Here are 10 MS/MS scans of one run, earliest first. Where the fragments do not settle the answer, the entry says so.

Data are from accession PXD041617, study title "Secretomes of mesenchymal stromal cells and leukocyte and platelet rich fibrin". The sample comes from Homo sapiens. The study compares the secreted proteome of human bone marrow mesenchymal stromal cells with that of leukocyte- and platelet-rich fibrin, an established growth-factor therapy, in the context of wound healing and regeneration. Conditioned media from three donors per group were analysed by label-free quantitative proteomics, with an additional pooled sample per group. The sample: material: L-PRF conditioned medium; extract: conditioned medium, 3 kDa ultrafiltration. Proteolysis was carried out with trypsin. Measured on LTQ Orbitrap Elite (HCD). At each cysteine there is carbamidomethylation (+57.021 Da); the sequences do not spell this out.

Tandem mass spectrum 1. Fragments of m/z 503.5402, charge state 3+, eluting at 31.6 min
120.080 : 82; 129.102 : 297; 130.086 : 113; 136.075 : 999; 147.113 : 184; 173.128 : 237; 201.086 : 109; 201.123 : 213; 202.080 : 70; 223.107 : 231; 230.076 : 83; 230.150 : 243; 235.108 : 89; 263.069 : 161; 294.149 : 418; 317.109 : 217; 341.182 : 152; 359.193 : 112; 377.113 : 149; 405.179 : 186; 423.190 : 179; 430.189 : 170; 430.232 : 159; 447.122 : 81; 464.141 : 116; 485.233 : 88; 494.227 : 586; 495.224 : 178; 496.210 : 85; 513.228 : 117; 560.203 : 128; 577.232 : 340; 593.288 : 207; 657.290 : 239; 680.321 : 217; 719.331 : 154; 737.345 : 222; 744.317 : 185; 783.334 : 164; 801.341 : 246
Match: LSNDM[Oxidation]MGSYAEM[Oxidation]K (likely, 75%) or LSNDMM[Oxidation]GSYAEM[Oxidation]K (unlikely, 25%)
Positional isomers that this scan does not fully resolve.
From protein: Apolipoprotein B-100 (APOB, P04114)
Annotation, assuming the first: y1-18 at 129.10; y1-17 at 130.09; Imm-Y at 136.08; y1 at 147.11; a2 at 173.13; int. AE at 201.09; b2 at 201.12; int. SN at 202.08; int. ND at 230.08; y2-64 at 230.15; int. YA at 235.11; int. DM[Oxidation] at 263.07; y2 at 294.15; int. SND at 317.11; y3-64 at 359.19; int. NDM[Oxidation] at 377.11; y3-18 at 405.18; y3 at 423.19; b4 at 430.19; y4-64 at 430.23; int. SNDM[Oxidation] at 464.14; y4 at 494.23; b5-64 at 513.23; b5-17 at 560.20; b5 at 577.23; y5-64 at 593.29; y5 at 657.29; y6-64 at 680.32; y7-64 at 737.35; y6 at 744.32; y7-18 at 783.33; y7 at 801.34

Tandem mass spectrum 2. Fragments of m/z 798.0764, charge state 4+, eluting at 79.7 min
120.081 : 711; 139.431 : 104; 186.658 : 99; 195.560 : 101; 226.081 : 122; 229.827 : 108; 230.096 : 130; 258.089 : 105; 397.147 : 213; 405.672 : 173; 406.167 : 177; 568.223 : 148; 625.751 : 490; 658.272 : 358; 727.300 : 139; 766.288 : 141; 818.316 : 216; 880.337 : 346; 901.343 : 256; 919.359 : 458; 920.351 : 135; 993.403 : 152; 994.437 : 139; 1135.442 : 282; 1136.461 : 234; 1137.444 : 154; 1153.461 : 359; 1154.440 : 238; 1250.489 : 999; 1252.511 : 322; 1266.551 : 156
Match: RQEEDCTFSIMENNGQPCINDDEEMK (probable, 90%)
Chemical formula: C126H197N37O52S4
Bonds covered: 9 of 25
From protein: Complement component C6 (C6, P13671)
Annotation: Imm-F at 120.08; int. PC-28 at 230.10; int. PC at 258.09; b9-18(2+) at 568.22; y10(2+) at 625.75; b5 at 658.27; y6 at 766.29; b6 at 818.32; y7 at 880.34; b7-18 at 901.34; b7 at 919.36; y8 at 993.40; b9-18 at 1135.44; b9 at 1153.46; y10 at 1250.49; b10 at 1266.55

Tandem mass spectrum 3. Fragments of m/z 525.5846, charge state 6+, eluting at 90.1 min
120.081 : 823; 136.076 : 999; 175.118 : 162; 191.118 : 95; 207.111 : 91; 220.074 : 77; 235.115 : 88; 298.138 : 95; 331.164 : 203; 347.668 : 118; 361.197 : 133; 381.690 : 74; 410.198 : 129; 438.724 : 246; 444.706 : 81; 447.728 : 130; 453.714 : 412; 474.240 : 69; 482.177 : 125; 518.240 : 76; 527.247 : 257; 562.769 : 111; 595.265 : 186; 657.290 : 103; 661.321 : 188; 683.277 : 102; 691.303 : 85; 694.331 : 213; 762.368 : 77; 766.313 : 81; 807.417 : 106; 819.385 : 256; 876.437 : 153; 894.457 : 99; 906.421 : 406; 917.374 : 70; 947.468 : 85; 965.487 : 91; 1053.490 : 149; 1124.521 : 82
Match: CSPHLVLSALTSDNHGATYAFSGTHYWR (confident, 99%)
Chemical formula: C140H202N40O42S
Bonds covered: 15 of 27
From protein: Hemopexin (HPX, P02790)
Annotation: Imm-F at 120.08; Imm-Y at 136.08; y1 at 175.12; a2 at 220.07; b5(2+) at 298.14; y4(2+) at 331.16; b6(2+) at 347.67; y2 at 361.20; y5(2+) at 381.69; y6(2+) at 410.20; b8-18(2+) at 438.72; y7-18(2+) at 444.71; b8(2+) at 447.73; y7(2+) at 453.71; b9-18(2+) at 474.24; b4 at 482.18; y8-18(2+) at 518.24; y8(2+) at 527.25; y9(2+) at 562.77; b5 at 595.27; y17(3+) at 657.29; y4 at 661.32; b6 at 694.33; y5 at 762.37; b7 at 807.42; y6 at 819.39; b8-18 at 876.44; b8 at 894.46; y7 at 906.42; b9-18 at 947.47; b9 at 965.49; y8 at 1053.49; y9 at 1124.52

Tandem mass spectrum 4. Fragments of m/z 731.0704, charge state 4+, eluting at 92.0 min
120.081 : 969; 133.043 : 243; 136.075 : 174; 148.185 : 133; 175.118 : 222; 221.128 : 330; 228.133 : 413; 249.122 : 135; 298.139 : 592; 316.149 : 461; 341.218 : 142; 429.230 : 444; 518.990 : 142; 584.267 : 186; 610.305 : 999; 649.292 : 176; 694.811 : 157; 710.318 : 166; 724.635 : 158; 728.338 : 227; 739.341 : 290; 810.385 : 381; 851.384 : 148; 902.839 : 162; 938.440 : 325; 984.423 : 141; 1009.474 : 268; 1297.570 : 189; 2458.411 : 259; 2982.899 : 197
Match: DSLIVQVTFDCDCACQAQAEPNSHR (probable, 90%)
Chemical formula: C118H185N37O44S3
Bonds covered: 9 of 24
From protein: Integrin beta-3 (ITGB3, P05106)
Annotation: Imm-F at 120.08; Imm-C(cam) at 133.04; y1 at 175.12; int. TF-28 at 221.13; int. VQ at 228.13; int. TF at 249.12; b3-18 at 298.14; b3 at 316.15; int. IVQ at 341.22; b4 at 429.23; y5 at 610.31; y11(2+) at 649.29; y6 at 739.34; y7 at 810.39; y8 at 938.44; y9 at 1009.47; y11 at 1297.57

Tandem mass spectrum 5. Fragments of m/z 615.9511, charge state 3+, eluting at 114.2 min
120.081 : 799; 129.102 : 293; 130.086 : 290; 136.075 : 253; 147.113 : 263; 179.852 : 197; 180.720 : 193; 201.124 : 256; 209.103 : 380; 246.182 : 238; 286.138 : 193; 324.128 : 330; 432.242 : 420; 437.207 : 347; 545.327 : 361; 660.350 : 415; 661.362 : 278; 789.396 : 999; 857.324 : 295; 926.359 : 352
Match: WPEVDDDSIEDLGEVK (probable, 90%)
Chemical formula: C80H120N18O32
Bonds covered: 7 of 15
From protein: Density-regulated protein (DENR, O43583)
Annotation: y1-18 at 129.10; y1-17 at 130.09; y1 at 147.11; int. SI at 201.12; y2 at 246.18; int. DLG at 286.14; y4 at 432.24; y5 at 545.33; y6 at 660.35; y7 at 789.40; b7 at 857.32; b8-18 at 926.36

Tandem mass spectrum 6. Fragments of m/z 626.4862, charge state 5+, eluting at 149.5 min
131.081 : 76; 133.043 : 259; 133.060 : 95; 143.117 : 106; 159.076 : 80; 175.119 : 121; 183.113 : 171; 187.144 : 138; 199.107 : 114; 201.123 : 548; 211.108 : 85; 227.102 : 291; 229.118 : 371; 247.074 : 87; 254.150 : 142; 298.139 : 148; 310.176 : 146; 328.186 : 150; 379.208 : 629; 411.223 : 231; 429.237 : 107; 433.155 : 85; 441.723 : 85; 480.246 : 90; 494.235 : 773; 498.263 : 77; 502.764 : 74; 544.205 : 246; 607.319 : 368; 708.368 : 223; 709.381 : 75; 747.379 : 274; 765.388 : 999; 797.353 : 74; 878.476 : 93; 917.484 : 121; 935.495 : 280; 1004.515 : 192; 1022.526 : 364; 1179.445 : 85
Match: EVVTSEDGSDCPEAMDLGTLSGIGTLDGFR (probable, 90%)
Chemical formula: C129H206N34O52S2
Bonds covered: 13 of 29
From protein: Fibrinogen alpha chain (FGA, P02671)
Annotation: int. GT-28 at 131.08; Imm-C(cam) at 133.04; int. GT at 159.08; y1 at 175.12; int. PE-28 at 199.11; a2 at 201.12; b2-18 at 211.11; int. PE at 227.10; b2 at 229.12; int. MD at 247.07; int. PEA at 298.14; b3-18 at 310.18; b3 at 328.19; y3 at 379.21; b4-18 at 411.22; b4 at 429.24; int. TSED at 433.16; y4 at 494.24; y10-18(2+) at 502.76; int. PEAMD at 544.21; y5 at 607.32; y6 at 708.37; y7-18 at 747.38; y7 at 765.39; y8 at 878.48; y9-18 at 917.48; y9 at 935.50; y10-18 at 1004.52; y10 at 1022.53; b11 at 1179.45

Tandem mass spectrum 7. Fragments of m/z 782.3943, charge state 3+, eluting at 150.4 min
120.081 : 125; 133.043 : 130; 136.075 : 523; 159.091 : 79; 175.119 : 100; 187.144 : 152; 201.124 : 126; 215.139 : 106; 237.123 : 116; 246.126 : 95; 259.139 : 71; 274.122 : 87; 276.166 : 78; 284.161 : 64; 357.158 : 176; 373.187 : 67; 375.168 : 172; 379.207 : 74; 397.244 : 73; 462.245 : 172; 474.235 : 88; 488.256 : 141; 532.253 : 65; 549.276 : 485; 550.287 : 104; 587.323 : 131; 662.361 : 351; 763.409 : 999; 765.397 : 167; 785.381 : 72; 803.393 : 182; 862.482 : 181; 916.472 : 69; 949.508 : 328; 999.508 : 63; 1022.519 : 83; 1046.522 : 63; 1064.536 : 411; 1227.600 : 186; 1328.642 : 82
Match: LTCLVTDLTTYDSVTISWTR (confident, 99%)
Chemical formula: C103H165N25O35S
Bonds covered: 17 of 19
Annotation: Imm-C(cam) at 133.04; Imm-Y at 136.08; Imm-W at 159.09; y1 at 175.12; a2 at 187.14; int. VT at 201.12; b2 at 215.14; int. CL-28 at 246.13; y2-17 at 259.14; int. CL at 274.12; y2 at 276.17; b3-18 at 357.16; int. CLV at 373.19; b3 at 375.17; y3 at 462.25; int. TCLV at 474.24; b4 at 488.26; y4-17 at 532.25; y4 at 549.28; b5 at 587.32; y5 at 662.36; y6 at 763.41; b7-18 at 785.38; b7 at 803.39; y7 at 862.48; b8 at 916.47; y8 at 949.51; b9-18 at 999.51; y9-18 at 1046.52; y9 at 1064.54; y10 at 1227.60; y11 at 1328.64

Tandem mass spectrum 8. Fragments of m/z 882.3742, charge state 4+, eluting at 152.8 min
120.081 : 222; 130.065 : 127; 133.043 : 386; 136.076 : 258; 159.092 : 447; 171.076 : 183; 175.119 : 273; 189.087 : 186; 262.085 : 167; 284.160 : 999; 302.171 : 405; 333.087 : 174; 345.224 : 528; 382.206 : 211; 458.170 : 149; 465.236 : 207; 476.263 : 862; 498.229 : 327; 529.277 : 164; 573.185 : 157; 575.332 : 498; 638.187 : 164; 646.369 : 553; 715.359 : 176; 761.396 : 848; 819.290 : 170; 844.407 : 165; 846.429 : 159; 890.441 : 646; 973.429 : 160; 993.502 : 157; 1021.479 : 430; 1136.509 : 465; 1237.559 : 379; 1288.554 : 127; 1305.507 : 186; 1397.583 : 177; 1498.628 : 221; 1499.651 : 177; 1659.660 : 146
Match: STIYPVGQFWEEGCDVCTCTDMEDAVMGLR (confident, 99%)
Chemical formula: C148H224N38O52S5
Bonds covered: 17 of 29
From protein: von Willebrand factor (VWF, P04275)
Annotation: Imm-F at 120.08; Imm-C(cam) at 133.04; Imm-Y at 136.08; Imm-W at 159.09; b2-18 at 171.08; y1 at 175.12; b2 at 189.09; int. CT at 262.09; b3-18 at 284.16; b3 at 302.17; int. GCD at 333.09; y3 at 345.22; int. PVGQ at 382.21; b4 at 465.24; y4 at 476.26; int. PVGQF at 529.28; y5 at 575.33; y6 at 646.37; int. PVGQFW at 715.36; y7 at 761.40; b8 at 846.43; y8 at 890.44; b9 at 993.50; y9 at 1021.48; y10 at 1136.51; y11 at 1237.56; y12 at 1397.58; y13 at 1498.63

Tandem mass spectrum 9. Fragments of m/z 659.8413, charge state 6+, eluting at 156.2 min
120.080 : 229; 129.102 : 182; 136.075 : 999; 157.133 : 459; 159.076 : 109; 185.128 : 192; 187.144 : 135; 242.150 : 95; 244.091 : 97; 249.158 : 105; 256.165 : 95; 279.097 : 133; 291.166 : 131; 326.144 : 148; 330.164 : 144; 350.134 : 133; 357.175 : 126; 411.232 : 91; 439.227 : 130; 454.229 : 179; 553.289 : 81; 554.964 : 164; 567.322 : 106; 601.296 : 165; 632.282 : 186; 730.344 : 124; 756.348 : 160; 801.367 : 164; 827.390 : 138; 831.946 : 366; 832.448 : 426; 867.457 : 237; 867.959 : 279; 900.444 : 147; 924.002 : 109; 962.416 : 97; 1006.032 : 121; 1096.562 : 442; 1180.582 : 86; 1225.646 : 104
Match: AIAANEADAVTLDAGLVYDAYLAPNNLKPVVAEFYGSK (probable, 90%)
Chemical formula: C180H277N43O57
Bonds covered: 14 of 37
From protein: Serotransferrin (TF, P02787)
Annotation: Imm-F at 120.08; y1-18 at 129.10; Imm-Y at 136.08; a2 at 157.13; b2 at 185.13; int. AGL at 242.15; int. NE at 244.09; b3 at 256.17; int. YD at 279.10; y3 at 291.17; int. PNN at 326.14; int. TLD at 330.16; int. YDA at 350.13; int. ADAV at 357.18; int. PNNL at 439.23; y4 at 454.23; y15(3+) at 554.96; int. PNNLK at 567.32; y5 at 601.30; y6 at 730.34; b8 at 756.35; y7 at 801.37; b9 at 827.39; y15(2+) at 831.95; y15(2+) 13C at 832.45; y16(2+) at 867.46; y16(2+) 13C at 867.96; y8 at 900.44; y17(2+) at 924.00; y10 at 1096.56

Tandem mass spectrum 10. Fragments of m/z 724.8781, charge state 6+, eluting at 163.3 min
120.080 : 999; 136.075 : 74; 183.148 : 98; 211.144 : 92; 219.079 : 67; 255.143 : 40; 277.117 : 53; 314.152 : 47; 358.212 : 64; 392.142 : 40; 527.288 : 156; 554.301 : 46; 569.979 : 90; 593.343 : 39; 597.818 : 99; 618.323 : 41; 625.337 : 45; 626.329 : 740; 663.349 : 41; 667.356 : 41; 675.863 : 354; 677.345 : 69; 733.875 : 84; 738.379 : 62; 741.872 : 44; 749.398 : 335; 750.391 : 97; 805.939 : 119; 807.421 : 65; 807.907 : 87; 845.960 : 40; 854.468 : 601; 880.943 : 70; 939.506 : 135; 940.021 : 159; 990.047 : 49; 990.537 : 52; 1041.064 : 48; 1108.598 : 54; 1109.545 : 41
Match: MSLSSFSVNRPFLFFIFEDTTGLPLFVGSVRNPNPSAPR (probable, 90%)
Chemical formula: C201H303N51O55S
Bonds covered: 15 of 38
From protein: Alpha-2-antiplasmin (SERPINF2, P08697)
Annotation: Imm-F at 120.08; int. LP-28 at 183.15; int. LP at 211.14; b2 at 219.08; y2-17 at 255.14; int. FE at 277.12; b3-18 at 314.15; int. PFL at 358.21; int. FED at 392.14; y5 at 527.29; y10(2+) at 554.30; y16(3+) at 569.98; y11(2+) at 597.82; y12(2+) at 626.33; y13-17(2+) at 667.36; y13(2+) at 675.86; b13(2+) at 733.88; y7 at 738.38; y14(2+) at 749.40; y15(2+) at 805.94; y16-17(2+) at 845.96; y16(2+) at 854.47; b15(2+) at 880.94; y18(2+) at 939.51; y19(2+) at 990.05; b10 at 1109.55